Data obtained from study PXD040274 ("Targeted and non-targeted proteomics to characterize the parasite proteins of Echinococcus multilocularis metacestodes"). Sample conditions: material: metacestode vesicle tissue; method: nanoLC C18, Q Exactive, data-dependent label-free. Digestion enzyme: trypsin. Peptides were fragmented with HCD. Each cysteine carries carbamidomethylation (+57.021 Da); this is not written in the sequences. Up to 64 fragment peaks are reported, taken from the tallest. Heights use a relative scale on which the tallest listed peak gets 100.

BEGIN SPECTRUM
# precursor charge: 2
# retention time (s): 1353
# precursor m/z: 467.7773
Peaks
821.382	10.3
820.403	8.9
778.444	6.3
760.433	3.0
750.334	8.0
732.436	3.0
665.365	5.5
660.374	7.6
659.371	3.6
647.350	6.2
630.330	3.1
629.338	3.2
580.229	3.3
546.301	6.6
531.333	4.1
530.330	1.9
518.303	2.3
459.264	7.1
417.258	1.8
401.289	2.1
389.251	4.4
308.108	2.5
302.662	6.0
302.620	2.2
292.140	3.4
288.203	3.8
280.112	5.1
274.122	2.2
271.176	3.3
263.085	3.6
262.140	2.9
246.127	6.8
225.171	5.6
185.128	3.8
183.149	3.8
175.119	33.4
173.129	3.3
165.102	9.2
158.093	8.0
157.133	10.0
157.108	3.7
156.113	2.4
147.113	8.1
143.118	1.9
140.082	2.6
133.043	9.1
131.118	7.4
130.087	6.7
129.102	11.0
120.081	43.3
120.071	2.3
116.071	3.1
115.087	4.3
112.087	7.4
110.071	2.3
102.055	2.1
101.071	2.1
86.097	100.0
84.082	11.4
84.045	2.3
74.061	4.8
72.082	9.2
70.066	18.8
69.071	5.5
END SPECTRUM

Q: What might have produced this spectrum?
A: RLFETLR (confidence 98%)

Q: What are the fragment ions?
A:
y1	175.12
y2	288.20
y3	389.25
y5	665.37
y6	778.44
b3	417.26
b4	546.30
b5	647.35
b6	760.43
y1-18	157.11
y1-17	158.09
y2-17	271.18
b5-18	629.34
b5-17	630.33
a6	732.44
p-17(2+)	459.26
imm. T	74.06
imm. E-18	84.05
imm. L/I	86.10
imm. E	102.06
imm. R-17	112.09
imm. F	120.08

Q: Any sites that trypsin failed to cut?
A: 1: after R1.

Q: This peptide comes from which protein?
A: Asparagine--tRNA ligase, cytoplasmic (EmuJ_000348300, A0A068Y2U0), residues 50 to 56 (not unique: other genes encoding it, 3).

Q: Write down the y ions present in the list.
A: y1, y2, y3, y5 and y6.